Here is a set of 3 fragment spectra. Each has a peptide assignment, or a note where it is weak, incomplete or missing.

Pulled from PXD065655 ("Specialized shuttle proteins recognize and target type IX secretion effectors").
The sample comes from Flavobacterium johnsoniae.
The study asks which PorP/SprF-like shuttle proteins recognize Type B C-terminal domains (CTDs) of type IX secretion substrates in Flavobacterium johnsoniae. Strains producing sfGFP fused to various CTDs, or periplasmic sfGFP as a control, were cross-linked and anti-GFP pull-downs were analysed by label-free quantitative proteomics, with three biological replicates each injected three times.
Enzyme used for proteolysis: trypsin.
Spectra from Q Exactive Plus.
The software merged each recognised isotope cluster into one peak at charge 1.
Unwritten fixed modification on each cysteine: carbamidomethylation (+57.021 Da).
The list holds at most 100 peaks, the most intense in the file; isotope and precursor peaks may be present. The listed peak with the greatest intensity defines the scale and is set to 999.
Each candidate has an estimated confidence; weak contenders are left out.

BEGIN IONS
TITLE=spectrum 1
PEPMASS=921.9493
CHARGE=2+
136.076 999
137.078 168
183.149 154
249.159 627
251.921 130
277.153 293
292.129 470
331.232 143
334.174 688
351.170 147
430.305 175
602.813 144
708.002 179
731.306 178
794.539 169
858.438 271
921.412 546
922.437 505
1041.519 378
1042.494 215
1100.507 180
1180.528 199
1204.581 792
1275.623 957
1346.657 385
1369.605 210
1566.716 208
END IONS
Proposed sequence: YLGYAAYEN[Ammonia-loss]GNVDVAIK
Assignment confidence: 35%
Other contenders: YLGYAAYENGN[Ammonia-loss]VDVAIK (prob. 35%); another sequence or form (prob. 30%)
Too few site-determining ions to place the modification firmly.
Interpreted peaks for the leading candidate:
* 331.232 = y3
* 430.305 = y4
* 1041.519 = y10
* 1204.581 = y11
* 1275.623 = y12
* 1346.657 = y13
* 277.153 = b2
* 334.174 = b3
* 249.159 = a2
* 292.129 = int(GYA)
* 136.076 = Imm-Y
* 137.078 = Imm-Y isotope

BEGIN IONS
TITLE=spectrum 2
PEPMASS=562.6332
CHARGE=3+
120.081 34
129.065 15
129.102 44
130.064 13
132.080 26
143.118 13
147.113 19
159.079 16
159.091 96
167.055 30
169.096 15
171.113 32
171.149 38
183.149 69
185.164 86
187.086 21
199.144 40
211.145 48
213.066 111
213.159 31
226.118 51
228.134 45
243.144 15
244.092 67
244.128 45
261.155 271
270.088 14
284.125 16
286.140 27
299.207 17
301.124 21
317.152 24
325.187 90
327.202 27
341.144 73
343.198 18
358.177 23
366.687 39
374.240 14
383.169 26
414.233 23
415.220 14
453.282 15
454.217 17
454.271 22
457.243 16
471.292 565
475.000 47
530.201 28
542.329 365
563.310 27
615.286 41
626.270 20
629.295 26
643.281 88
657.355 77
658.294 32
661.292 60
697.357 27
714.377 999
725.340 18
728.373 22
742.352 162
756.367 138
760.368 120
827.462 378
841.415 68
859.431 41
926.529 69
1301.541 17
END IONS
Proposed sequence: AGDW[Trp->Kynurenin]GGIVVLGDAPINK
Assignment confidence: 85%
Other contenders: another sequence or form (prob. 15%)
Interpreted peaks:
* 147.113 = y1
* 261.155 = y2
* 374.240 = y3
* 471.292 = y4
* 542.329 = y5
* 657.355 = y6
* 714.377 = y7
* 827.462 = y8
* 414.233 = y8++
* 926.529 = y9
* 129.065 = b2
* 244.092 = b3
* 661.292 = b7
* 760.368 = b8
* 859.431 = b9
* 129.102 = y1-H2O
* 243.144 = y2-H2O
* 244.128 = y2-NH3
* 453.282 = y4-H2O
* 697.357 = y7-NH3
* 530.201 = b6-H2O
* 643.281 = b7-H2O
* 742.352 = b8-H2O
* 841.415 = b9-H2O
* 143.118 = int(GI-CO)
* 169.096 = int(AP)
* 171.113 = int(GI)
* 171.149 = int(VV-CO)
* 183.149 = int(PI-CO)
* 185.164 = int(IV-CO)
* 199.144 = int(VV)
* 211.145 = int(PI)
* 213.159 = int(IV)
* 228.134 = int(IN)
* 284.125 = int(DAP)
* 286.140 = int(LGD)
* 325.187 = int(PIN)
* 327.202 = int(GGIV)
* 341.144 = int(GDAP)
* 159.091 = Imm-W

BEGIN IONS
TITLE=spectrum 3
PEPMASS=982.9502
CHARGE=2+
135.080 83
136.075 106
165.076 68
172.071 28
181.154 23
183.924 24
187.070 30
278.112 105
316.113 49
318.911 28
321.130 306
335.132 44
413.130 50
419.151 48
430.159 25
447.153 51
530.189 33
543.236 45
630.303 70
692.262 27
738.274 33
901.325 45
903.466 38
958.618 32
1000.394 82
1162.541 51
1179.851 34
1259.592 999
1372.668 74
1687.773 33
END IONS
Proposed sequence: YNGEELPSGDYW[Dioxidation]YVLK
Assignment confidence: 35%
Other contenders: another sequence or form (prob. 65%)
Interpreted peaks:
* 903.466 = y6
* 1162.541 = y9
* 1259.592 = y10
* 630.303 = y10++
* 1372.668 = y11
* 1687.773 = y14
* 278.112 = b2
* 335.132 = b3
* 447.153 = b4-NH3
* 172.071 = int(NG)
* 187.070 = int(GE)
* 316.113 = int(GEE)
* 738.274 = int(PSGDYW[Dioxidation])
* 136.075 = Imm-Y